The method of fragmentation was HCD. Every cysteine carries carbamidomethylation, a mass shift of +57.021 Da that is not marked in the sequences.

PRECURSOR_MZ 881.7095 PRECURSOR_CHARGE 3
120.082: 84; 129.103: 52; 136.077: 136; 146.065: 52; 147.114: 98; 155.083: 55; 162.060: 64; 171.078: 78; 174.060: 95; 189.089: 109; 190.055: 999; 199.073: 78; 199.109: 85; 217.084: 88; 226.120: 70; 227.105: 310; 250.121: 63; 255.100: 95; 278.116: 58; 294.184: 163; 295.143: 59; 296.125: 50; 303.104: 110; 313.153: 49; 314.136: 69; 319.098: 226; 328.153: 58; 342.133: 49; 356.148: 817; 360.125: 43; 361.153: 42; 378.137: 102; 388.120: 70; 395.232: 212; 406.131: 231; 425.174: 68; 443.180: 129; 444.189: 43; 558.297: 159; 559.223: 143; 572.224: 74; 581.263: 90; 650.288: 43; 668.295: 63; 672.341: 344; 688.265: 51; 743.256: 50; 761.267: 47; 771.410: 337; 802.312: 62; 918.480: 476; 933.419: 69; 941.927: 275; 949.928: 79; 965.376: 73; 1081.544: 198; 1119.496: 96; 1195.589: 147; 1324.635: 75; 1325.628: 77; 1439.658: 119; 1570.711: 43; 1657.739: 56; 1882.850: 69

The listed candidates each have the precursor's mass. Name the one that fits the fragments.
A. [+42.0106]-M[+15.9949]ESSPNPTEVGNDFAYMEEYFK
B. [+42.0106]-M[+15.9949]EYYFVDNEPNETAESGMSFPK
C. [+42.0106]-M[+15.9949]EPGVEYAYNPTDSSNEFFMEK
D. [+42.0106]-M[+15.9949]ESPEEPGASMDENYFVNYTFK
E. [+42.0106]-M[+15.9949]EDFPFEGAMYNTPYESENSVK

Answer: D, [+42.0106]-M[+15.9949]ESPEEPGASMDENYFVNYTFK. The number of matched b and y ions is 6 for A, 3 for B, 3 for C, 20 for D and 3 for E.

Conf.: near certain, 99%
Assigned peaks: Imm-F = 120.082 | y1-H2O = 129.103 | Imm-Y = 136.077 | y1 = 147.114 | PG internal = 155.083 | a1 = 162.060 | ES-CO internal = 189.089 | b1 = 190.055 | ES-H2O internal = 199.073 | PE-CO internal = 199.109 | ES internal = 217.084 | PGA internal = 226.120 | PE internal = 227.105 | NY-CO internal = 250.121 | b2-CH4SO = 255.100 | NY internal = 278.116 | y2 = 294.184 | ESP-H2O internal = 296.125 | PGAS internal = 313.153 | ESP internal = 314.136 | b2 = 319.098 | b3-CH4SO = 342.133 | PEE internal = 356.148 | a3 = 378.137 | b3-H2O = 388.120 | y3 = 395.232 | b3 = 406.131 | ESPE internal = 443.180 | y4 = 558.297 | PGASMD internal = 559.223 | PEEPGA internal = 581.263 | y5 = 672.341 | b6-H2O = 743.256 | b6 = 761.267 | y6 = 771.410 | y7 = 918.480 | y16-NH3++ = 933.419 | y16++ = 941.927 | y8 = 1081.544 | y19++ = 1119.496 | y9 = 1195.589 | y10 = 1324.635 | y10 M+1 = 1325.628 | y11 = 1439.658 | y12 = 1570.711 | y13 = 1657.739 | y16 = 1882.850